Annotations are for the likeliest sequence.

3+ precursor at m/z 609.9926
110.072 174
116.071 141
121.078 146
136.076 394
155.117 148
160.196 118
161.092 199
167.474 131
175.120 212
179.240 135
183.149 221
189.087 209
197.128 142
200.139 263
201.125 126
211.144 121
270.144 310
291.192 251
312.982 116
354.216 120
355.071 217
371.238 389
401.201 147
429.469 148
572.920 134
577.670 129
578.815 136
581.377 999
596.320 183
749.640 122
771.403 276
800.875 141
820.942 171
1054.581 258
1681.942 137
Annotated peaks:
* 175.12 = y1
* 371.24 = y3
* 581.38 = y5
* 291.19 = y5 2+
* 1054.58 = y10
* 596.32 = y11 2+
* 189.09 = b2
* 354.22 = y3-NH3
* 270.14 = b3-H2O
* 161.09 = a2
* 183.15 = internal PL-CO
* 197.13 = internal VP
* 201.13 = internal TV
* 211.14 = internal PL
* 110.07 = H immonium
* 136.08 = Y immonium
Peptide matches:
1. TSVVSYHGESTVPLPVR (fairly confident, 90%)
Precursor error: +1.8 ppm
Intensity explained: 59%
Taxon: Physcomitrium patens

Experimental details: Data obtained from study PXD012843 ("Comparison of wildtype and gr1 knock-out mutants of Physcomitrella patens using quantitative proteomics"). Sample from Physcomitrium patens. The study asks how loss of the plastid/mitochondrial glutathione reductase GR1 affects the moss proteome and redox balance. Wild-type background (redox sensor line) and gr1 knockout protonema were metabolically labelled with 15N and mixed, under low light or after 1 h of high light, with one label swap per light condition. The sample: material: protonema; treatment: high light; time: 1 h; mixed genotypes: wild type background (plastid roGFP2 sensor line) and gr1 knockout. Proteins were proteolysed with trypsin. The spectra come from Q Exactive, and fragmentation was by HCD.